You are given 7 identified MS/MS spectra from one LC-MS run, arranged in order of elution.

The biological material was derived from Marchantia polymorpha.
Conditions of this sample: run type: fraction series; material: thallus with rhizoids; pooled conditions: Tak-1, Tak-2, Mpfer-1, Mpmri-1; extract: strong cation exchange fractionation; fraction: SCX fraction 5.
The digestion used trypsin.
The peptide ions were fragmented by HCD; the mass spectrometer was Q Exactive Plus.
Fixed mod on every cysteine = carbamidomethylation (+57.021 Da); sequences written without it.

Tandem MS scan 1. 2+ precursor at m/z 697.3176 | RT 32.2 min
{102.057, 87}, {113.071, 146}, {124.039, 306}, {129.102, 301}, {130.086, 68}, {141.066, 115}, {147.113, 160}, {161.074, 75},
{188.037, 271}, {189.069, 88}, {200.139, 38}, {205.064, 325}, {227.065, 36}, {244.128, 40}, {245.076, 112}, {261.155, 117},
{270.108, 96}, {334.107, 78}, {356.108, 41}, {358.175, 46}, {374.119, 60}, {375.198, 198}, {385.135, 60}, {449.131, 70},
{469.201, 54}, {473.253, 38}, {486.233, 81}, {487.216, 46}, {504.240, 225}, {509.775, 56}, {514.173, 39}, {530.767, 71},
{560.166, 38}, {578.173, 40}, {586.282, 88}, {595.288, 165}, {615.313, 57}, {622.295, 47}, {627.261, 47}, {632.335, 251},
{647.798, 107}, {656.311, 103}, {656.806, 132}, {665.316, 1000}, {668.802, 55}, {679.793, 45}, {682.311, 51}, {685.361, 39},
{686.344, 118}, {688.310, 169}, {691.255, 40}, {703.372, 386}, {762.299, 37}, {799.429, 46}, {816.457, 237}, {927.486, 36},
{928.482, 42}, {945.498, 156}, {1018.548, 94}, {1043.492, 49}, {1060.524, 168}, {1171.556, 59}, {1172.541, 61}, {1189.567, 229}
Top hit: GM[Oxidation]EDELAKENNK
Estimated confidence: 0.99
Mass error: +1.1 ppm | Explained intensity: 79% | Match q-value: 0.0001 | Measured neutral mass: 1392.621 Da
Explained peaks:
{102.057, 87} unassigned, {113.071, 146} unassigned, {124.039, 306} unassigned, {129.102, 301} y1-H2O, {130.086, 68} y1-NH3, {141.066, 115} b2-CH4SO, {147.113, 160} y1, {161.074, 75} unassigned,
{188.037, 271} unassigned, {189.069, 88} unassigned, {200.139, 38} int AK, {205.064, 325} b2, {227.065, 36} int ED-H2O, {244.128, 40} y2-NH3, {245.076, 112} int ED, {261.155, 117} y2,
{270.108, 96} b3-CH4SO, {334.107, 78} b3, {356.108, 41} int EDE-H2O, {358.175, 46} y3-NH3, {374.119, 60} int EDE, {375.198, 198} y3, {385.135, 60} b4-CH4SO, {449.131, 70} b4,
{469.201, 54} unassigned, {473.253, 38} y8^2, {486.233, 81} y4-H2O, {487.216, 46} y4-NH3, {504.240, 225} y4, {509.775, 56} unassigned, {514.173, 39} b5-CH4SO, {530.767, 71} y9^2,
{560.166, 38} b5-H2O, {578.173, 40} b5, {586.282, 88} y10-H2O^2, {595.288, 165} y10^2, {615.313, 57} y5-NH3, {622.295, 47} unassigned, {627.261, 47} b6-CH4SO, {632.335, 251} y5,
{647.798, 107} unassigned, {656.311, 103} unassigned, {656.806, 132} unassigned, {665.316, 1000} p-CH4SO^2, {668.802, 55} y11^2, {679.793, 45} unassigned, {682.311, 51} unassigned, {685.361, 39} y6-H2O,
{686.344, 118} y6-NH3, {688.310, 169} p-H2O^2, {691.255, 40} b6, {703.372, 386} y6, {762.299, 37} b7, {799.429, 46} y7-NH3, {816.457, 237} y7, {927.486, 36} y8-H2O,
{928.482, 42} y8-H2O 13C, {945.498, 156} y8, {1018.548, 94} unassigned, {1043.492, 49} y9-NH3, {1060.524, 168} y9, {1171.556, 59} y10-H2O, {1172.541, 61} y10-NH3, {1189.567, 229} y10

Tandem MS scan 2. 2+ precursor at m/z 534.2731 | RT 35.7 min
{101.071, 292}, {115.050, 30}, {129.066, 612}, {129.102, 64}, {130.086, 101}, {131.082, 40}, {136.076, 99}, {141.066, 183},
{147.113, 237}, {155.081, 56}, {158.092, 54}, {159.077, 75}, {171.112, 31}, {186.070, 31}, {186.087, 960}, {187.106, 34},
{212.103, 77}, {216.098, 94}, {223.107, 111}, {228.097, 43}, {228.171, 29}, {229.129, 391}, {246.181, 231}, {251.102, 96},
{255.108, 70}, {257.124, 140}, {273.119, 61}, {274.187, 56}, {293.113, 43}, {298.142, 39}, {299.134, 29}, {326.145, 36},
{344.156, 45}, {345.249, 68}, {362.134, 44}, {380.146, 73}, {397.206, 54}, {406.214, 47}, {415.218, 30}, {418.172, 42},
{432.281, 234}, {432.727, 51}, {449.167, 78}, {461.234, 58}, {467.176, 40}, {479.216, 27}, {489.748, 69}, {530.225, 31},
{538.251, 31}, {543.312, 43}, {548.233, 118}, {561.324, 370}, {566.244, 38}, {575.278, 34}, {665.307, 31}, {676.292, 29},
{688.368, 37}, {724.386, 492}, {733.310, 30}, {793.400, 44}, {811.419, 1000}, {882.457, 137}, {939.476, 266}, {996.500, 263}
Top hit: AGGASYESVVK
Estimated confidence: 0.99
Mass error: +2.0 ppm | Explained intensity: 88% | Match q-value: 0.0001 | Measured neutral mass: 1066.532 Da
Explained peaks:
{101.071, 292} a2, {115.050, 30} int GG, {129.066, 612} b2, {129.102, 64} y1-H2O, {130.086, 101} y1-NH3, {131.082, 40} int AS-CO, {136.076, 99} imm. Y, {141.066, 183} int AS-H2O,
{147.113, 237} y1, {155.081, 56} unassigned, {158.092, 54} a3, {159.077, 75} int AS, {171.112, 31} unassigned, {186.070, 31} unassigned, {186.087, 960} b3, {187.106, 34} int SV,
{212.103, 77} unassigned, {216.098, 94} int GAS, {223.107, 111} int SY-CO, {228.097, 43} unassigned, {228.171, 29} y2-H2O, {229.129, 391} a4, {246.181, 231} y2, {251.102, 96} int SY,
{255.108, 70} unassigned, {257.124, 140} b4, {273.119, 61} int GGAS, {274.187, 56} unassigned, {293.113, 43} int YE, {298.142, 39} unassigned, {299.134, 29} unassigned, {326.145, 36} b5-H2O,
{344.156, 45} b5, {345.249, 68} y3, {362.134, 44} int SYE-H2O, {380.146, 73} int SYE, {397.206, 54} y7-H2O^2, {406.214, 47} y7^2, {415.218, 30} int ESVV, {418.172, 42} unassigned,
{432.281, 234} y4, {432.727, 51} y8-H2O^2, {449.167, 78} unassigned, {461.234, 58} y9-H2O^2, {467.176, 40} int SYES, {479.216, 27} int YESV, {489.748, 69} y10-H2O^2, {530.225, 31} unassigned,
{538.251, 31} unassigned, {543.312, 43} y5-H2O, {548.233, 118} unassigned, {561.324, 370} y5, {566.244, 38} unassigned, {575.278, 34} unassigned, {665.307, 31} unassigned, {676.292, 29} unassigned,
{688.368, 37} unassigned, {724.386, 492} y6, {733.310, 30} unassigned, {793.400, 44} unassigned, {811.419, 1000} y7, {882.457, 137} y8, {939.476, 266} y9, {996.500, 263} y10

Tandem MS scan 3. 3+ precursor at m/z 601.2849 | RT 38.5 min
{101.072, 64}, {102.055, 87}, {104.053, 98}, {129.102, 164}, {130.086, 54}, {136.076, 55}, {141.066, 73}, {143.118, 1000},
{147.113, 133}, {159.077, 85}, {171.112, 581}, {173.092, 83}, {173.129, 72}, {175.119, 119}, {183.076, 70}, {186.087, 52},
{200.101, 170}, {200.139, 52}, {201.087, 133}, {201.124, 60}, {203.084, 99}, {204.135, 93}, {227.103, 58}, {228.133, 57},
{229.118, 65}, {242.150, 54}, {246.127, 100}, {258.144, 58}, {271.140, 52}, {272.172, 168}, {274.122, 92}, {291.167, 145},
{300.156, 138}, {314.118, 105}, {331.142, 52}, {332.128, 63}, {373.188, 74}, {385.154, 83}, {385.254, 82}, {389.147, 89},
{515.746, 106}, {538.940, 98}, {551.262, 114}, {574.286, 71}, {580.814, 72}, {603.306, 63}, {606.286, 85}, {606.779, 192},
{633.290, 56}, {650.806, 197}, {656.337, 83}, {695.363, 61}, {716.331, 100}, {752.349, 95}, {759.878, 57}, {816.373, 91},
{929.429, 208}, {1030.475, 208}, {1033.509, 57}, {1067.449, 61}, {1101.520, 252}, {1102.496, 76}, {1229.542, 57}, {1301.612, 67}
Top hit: AVEAMAQATGSEHEVSGK
Estimated confidence: 0.99
Mass error: +0.9 ppm | Explained intensity: 71% | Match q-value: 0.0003 | Measured neutral mass: 1800.833 Da
Explained peaks:
{101.072, 64} imm. Q, {102.055, 87} imm. E, {104.053, 98} imm. M, {129.102, 164} y1-H2O, {130.086, 54} y1-NH3, {136.076, 55} unassigned, {141.066, 73} int TG-H2O, {143.118, 1000} a2,
{147.113, 133} y1, {159.077, 85} int TG, {171.112, 581} b2, {173.092, 83} int AT, {173.129, 72} unassigned, {175.119, 119} unassigned, {183.076, 70} int EA-H2O, {186.087, 52} unassigned,
{200.101, 170} unassigned, {200.139, 52} unassigned, {201.087, 133} int EA, {201.124, 60} int VE-CO, {203.084, 99} int AM, {204.135, 93} y2, {227.103, 58} unassigned, {228.133, 57} unassigned,
{229.118, 65} int VE, {242.150, 54} unassigned, {246.127, 100} unassigned, {258.144, 58} unassigned, {271.140, 52} int AQA, {272.172, 168} unassigned, {274.122, 92} int AMA, {291.167, 145} y3,
{300.156, 138} b3, {314.118, 105} int EAM-H2O, {331.142, 52} int MAQ, {332.128, 63} int EAM, {373.188, 74} unassigned, {385.154, 83} unassigned, {385.254, 82} unassigned, {389.147, 89} unassigned,
{515.746, 106} y10^2, {538.940, 98} unassigned, {551.262, 114} y11^2, {574.286, 71} unassigned, {580.814, 72} unassigned, {603.306, 63} unassigned, {606.286, 85} y12-H2O^2, {606.779, 192} y12-NH3^2,
{633.290, 56} b13-H2O^2, {650.806, 197} y13^2, {656.337, 83} y6, {695.363, 61} unassigned, {716.331, 100} y14^2, {752.349, 95} unassigned, {759.878, 57} unassigned, {816.373, 91} y16^2,
{929.429, 208} y9, {1030.475, 208} y10, {1033.509, 57} unassigned, {1067.449, 61} unassigned, {1101.520, 252} y11, {1102.496, 76} unassigned, {1229.542, 57} unassigned, {1301.612, 67} unassigned

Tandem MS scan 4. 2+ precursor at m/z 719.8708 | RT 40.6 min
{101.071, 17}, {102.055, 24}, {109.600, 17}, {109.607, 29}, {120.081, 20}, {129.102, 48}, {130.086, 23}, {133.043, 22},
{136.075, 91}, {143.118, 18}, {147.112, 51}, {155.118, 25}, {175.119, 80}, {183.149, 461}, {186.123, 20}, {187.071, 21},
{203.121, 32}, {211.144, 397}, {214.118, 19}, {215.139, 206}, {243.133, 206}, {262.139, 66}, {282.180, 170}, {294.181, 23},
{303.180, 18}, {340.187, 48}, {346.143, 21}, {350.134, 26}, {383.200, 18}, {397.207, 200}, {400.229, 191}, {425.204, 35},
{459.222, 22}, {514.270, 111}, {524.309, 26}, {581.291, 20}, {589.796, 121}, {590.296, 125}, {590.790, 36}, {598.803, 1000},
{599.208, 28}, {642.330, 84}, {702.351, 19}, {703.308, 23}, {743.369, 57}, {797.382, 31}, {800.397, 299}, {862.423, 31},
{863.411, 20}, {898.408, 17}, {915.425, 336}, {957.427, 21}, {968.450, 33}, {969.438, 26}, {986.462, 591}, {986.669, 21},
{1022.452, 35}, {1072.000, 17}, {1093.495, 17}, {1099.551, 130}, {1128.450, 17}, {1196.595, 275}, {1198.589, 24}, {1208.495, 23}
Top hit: LEPLADGTQNPQR
Estimated confidence: 0.99
Mass error: +4.1 ppm | Explained intensity: 84% | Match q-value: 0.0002 | Measured neutral mass: 1437.727 Da
Explained peaks:
{101.071, 17} imm. Q, {102.055, 24} imm. E, {109.600, 17} unassigned, {109.607, 29} unassigned, {120.081, 20} unassigned, {129.102, 48} unassigned, {130.086, 23} unassigned, {133.043, 22} unassigned,
{136.075, 91} unassigned, {143.118, 18} unassigned, {147.112, 51} unassigned, {155.118, 25} unassigned, {175.119, 80} y1, {183.149, 461} int PL-CO, {186.123, 20} unassigned, {187.071, 21} int AD,
{203.121, 32} unassigned, {211.144, 397} int PL, {214.118, 19} unassigned, {215.139, 206} a2, {243.133, 206} b2, {262.139, 66} unassigned, {282.180, 170} int PLA, {294.181, 23} unassigned,
{303.180, 18} y2, {340.187, 48} b3, {346.143, 21} unassigned, {350.134, 26} unassigned, {383.200, 18} y3-NH3, {397.207, 200} int PLAD, {400.229, 191} y3, {425.204, 35} unassigned,
{459.222, 22} unassigned, {514.270, 111} y4, {524.309, 26} b5, {581.291, 20} unassigned, {589.796, 121} y11-H2O^2, {590.296, 125} y11-NH3^2, {590.790, 36} unassigned, {598.803, 1000} y11^2,
{599.208, 28} unassigned, {642.330, 84} y5, {702.351, 19} unassigned, {703.308, 23} unassigned, {743.369, 57} y6, {797.382, 31} unassigned, {800.397, 299} y7, {862.423, 31} unassigned,
{863.411, 20} unassigned, {898.408, 17} y8-NH3, {915.425, 336} y8, {957.427, 21} unassigned, {968.450, 33} y9-H2O, {969.438, 26} y9-NH3, {986.462, 591} y9, {986.669, 21} unassigned,
{1022.452, 35} unassigned, {1072.000, 17} unassigned, {1093.495, 17} unassigned, {1099.551, 130} y10, {1128.450, 17} unassigned, {1196.595, 275} y11, {1198.589, 24} unassigned, {1208.495, 23} unassigned

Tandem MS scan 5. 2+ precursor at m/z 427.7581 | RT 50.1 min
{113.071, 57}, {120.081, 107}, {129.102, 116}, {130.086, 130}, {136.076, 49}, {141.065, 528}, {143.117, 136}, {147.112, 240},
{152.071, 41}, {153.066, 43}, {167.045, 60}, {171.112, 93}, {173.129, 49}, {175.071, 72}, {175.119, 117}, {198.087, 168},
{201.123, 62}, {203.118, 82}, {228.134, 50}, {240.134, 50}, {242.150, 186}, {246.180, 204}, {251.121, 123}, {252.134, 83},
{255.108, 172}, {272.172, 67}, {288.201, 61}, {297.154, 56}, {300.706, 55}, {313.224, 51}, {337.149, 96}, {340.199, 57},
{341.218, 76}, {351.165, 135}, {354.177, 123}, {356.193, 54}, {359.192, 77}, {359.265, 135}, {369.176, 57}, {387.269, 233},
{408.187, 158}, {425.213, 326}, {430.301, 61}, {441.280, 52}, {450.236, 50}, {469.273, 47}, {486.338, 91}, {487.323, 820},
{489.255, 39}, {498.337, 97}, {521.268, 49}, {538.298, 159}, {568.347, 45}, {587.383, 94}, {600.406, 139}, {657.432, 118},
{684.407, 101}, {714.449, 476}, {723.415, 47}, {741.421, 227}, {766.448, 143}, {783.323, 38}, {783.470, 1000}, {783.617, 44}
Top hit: LGGEIIPR
Estimated confidence: 0.90
Mass error: -0.6 ppm | Explained intensity: 11% | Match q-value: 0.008 | Measured neutral mass: 853.502 Da
Explained peaks:
{113.071, 57} unassigned, {120.081, 107} unassigned, {129.102, 116} unassigned, {130.086, 130} unassigned, {136.076, 49} unassigned, {141.065, 528} unassigned, {143.117, 136} a2, {147.112, 240} unassigned,
{152.071, 41} unassigned, {153.066, 43} unassigned, {167.045, 60} unassigned, {171.112, 93} b2, {173.129, 49} unassigned, {175.071, 72} unassigned, {175.119, 117} y1, {198.087, 168} unassigned,
{201.123, 62} unassigned, {203.118, 82} unassigned, {228.134, 50} b3, {240.134, 50} unassigned, {242.150, 186} unassigned, {246.180, 204} unassigned, {251.121, 123} unassigned, {252.134, 83} unassigned,
{255.108, 172} unassigned, {272.172, 67} y2, {288.201, 61} unassigned, {297.154, 56} unassigned, {300.706, 55} unassigned, {313.224, 51} unassigned, {337.149, 96} unassigned, {340.199, 57} unassigned,
{341.218, 76} unassigned, {351.165, 135} unassigned, {354.177, 123} unassigned, {356.193, 54} unassigned, {359.192, 77} unassigned, {359.265, 135} unassigned, {369.176, 57} unassigned, {387.269, 233} unassigned,
{408.187, 158} unassigned, {425.213, 326} unassigned, {430.301, 61} unassigned, {441.280, 52} unassigned, {450.236, 50} unassigned, {469.273, 47} unassigned, {486.338, 91} unassigned, {487.323, 820} unassigned,
{489.255, 39} unassigned, {498.337, 97} y4, {521.268, 49} unassigned, {538.298, 159} unassigned, {568.347, 45} unassigned, {587.383, 94} unassigned, {600.406, 139} unassigned, {657.432, 118} unassigned,
{684.407, 101} y6, {714.449, 476} unassigned, {723.415, 47} y7-H2O, {741.421, 227} y7, {766.448, 143} unassigned, {783.323, 38} unassigned, {783.470, 1000} unassigned, {783.617, 44} unassigned

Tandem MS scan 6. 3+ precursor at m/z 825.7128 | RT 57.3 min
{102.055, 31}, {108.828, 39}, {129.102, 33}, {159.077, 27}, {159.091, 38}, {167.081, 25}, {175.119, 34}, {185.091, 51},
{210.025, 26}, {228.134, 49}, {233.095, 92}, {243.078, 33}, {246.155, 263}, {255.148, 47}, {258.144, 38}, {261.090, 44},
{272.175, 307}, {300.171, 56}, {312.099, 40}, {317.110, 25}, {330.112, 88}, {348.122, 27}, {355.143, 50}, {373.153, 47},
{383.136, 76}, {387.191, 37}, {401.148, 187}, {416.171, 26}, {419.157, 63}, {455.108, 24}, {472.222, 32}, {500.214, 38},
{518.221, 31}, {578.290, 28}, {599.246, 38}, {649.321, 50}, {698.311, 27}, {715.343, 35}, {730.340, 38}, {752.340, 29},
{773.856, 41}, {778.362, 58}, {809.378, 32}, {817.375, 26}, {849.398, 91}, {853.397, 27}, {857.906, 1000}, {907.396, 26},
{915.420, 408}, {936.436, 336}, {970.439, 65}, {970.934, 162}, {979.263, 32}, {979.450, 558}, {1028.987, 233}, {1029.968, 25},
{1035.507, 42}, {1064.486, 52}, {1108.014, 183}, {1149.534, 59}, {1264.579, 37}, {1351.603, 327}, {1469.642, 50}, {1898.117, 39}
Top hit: EMSAVQDPASAAASQANREEADAR
Estimated confidence: 0.90
Mass error: +3.0 ppm | Explained intensity: 63% | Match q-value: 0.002 | Measured neutral mass: 2474.117 Da
Explained peaks:
{102.055, 31} a1, {108.828, 39} unassigned, {129.102, 33} unassigned, {159.077, 27} int SA, {159.091, 38} unassigned, {167.081, 25} unassigned, {175.119, 34} y1, {185.091, 51} unassigned,
{210.025, 26} unassigned, {228.134, 49} int VQ, {233.095, 92} a2, {243.078, 33} b2-H2O, {246.155, 263} y2, {255.148, 47} unassigned, {258.144, 38} int SAV, {261.090, 44} b2,
{272.175, 307} unassigned, {300.171, 56} unassigned, {312.099, 40} unassigned, {317.110, 25} unassigned, {330.112, 88} b3-H2O, {348.122, 27} b3, {355.143, 50} unassigned, {373.153, 47} unassigned,
{383.136, 76} unassigned, {387.191, 37} unassigned, {401.148, 187} b4-H2O, {416.171, 26} unassigned, {419.157, 63} b4, {455.108, 24} unassigned, {472.222, 32} unassigned, {500.214, 38} b5-H2O,
{518.221, 31} b5, {578.290, 28} unassigned, {599.246, 38} unassigned, {649.321, 50} unassigned, {698.311, 27} unassigned, {715.343, 35} unassigned, {730.340, 38} y14^2, {752.340, 29} unassigned,
{773.856, 41} y15^2, {778.362, 58} unassigned, {809.378, 32} y16^2, {817.375, 26} unassigned, {849.398, 91} y17-NH3^2, {853.397, 27} unassigned, {857.906, 1000} y17^2, {907.396, 26} unassigned,
{915.420, 408} y18^2, {936.436, 336} unassigned, {970.439, 65} y19-H2O^2, {970.934, 162} y19-NH3^2, {979.263, 32} unassigned, {979.450, 558} y19^2, {1028.987, 233} y20^2, {1029.968, 25} unassigned,
{1035.507, 42} unassigned, {1064.486, 52} y21^2, {1108.014, 183} y22^2, {1149.534, 59} unassigned, {1264.579, 37} unassigned, {1351.603, 327} unassigned, {1469.642, 50} unassigned, {1898.117, 39} unassigned
Probably co-isolated: WISDNVSAEASSQTR [z=2] - 300.17 -> b2, 578.29 -> y5, 649.32 -> y6, 715.34 -> b6, 778.36 -> y7, 936.44 -> y9, 1035.51 -> y10, 1264.58 -> y12, 1351.60 -> y13

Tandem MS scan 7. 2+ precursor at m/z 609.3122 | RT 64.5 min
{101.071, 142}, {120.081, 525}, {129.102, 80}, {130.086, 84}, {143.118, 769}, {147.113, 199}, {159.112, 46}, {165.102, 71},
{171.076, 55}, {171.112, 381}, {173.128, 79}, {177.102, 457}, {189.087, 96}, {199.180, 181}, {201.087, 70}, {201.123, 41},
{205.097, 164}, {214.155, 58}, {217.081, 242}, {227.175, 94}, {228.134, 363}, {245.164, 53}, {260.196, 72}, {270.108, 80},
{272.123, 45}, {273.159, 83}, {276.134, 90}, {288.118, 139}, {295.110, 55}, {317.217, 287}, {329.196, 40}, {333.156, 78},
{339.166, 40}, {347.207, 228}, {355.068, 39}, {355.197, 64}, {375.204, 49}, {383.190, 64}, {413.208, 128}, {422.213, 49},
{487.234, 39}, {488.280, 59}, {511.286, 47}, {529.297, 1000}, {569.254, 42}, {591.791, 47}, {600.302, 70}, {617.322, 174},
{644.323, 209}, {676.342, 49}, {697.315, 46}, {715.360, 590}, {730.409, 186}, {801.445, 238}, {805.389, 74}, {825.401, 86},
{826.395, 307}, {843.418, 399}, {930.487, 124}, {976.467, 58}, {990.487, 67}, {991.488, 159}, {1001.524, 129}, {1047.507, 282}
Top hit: GLGFQADPDGIK
Estimated confidence: 0.99
Mass error: +0.9 ppm | Explained intensity: 71% | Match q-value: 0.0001 | Measured neutral mass: 1216.610 Da
Explained peaks:
{101.071, 142} imm. Q, {120.081, 525} imm. F, {129.102, 80} y1-H2O, {130.086, 84} y1-NH3, {143.118, 769} a2, {147.113, 199} y1, {159.112, 46} unassigned, {165.102, 71} unassigned,
{171.076, 55} unassigned, {171.112, 381} b2, {173.128, 79} unassigned, {177.102, 457} int GF-CO, {189.087, 96} unassigned, {199.180, 181} unassigned, {201.087, 70} unassigned, {201.123, 41} unassigned,
{205.097, 164} int GF, {214.155, 58} unassigned, {217.081, 242} unassigned, {227.175, 94} unassigned, {228.134, 363} b3, {245.164, 53} unassigned, {260.196, 72} y2, {270.108, 80} int PDG,
{272.123, 45} unassigned, {273.159, 83} unassigned, {276.134, 90} int FQ, {288.118, 139} unassigned, {295.110, 55} unassigned, {317.217, 287} y3, {329.196, 40} unassigned, {333.156, 78} int GFQ,
{339.166, 40} unassigned, {347.207, 228} a4, {355.068, 39} unassigned, {355.197, 64} unassigned, {375.204, 49} b4, {383.190, 64} int PDGI, {413.208, 128} y8-H2O^2, {422.213, 49} y8^2,
{487.234, 39} y9-NH3^2, {488.280, 59} unassigned, {511.286, 47} y5-H2O, {529.297, 1000} y5, {569.254, 42} unassigned, {591.791, 47} unassigned, {600.302, 70} p-H2O^2, {617.322, 174} unassigned,
{644.323, 209} y6, {676.342, 49} unassigned, {697.315, 46} unassigned, {715.360, 590} y7, {730.409, 186} unassigned, {801.445, 238} unassigned, {805.389, 74} unassigned, {825.401, 86} y8-H2O,
{826.395, 307} y8-NH3, {843.418, 399} y8, {930.487, 124} unassigned, {976.467, 58} unassigned, {990.487, 67} y9, {991.488, 159} unassigned, {1001.524, 129} unassigned, {1047.507, 282} y10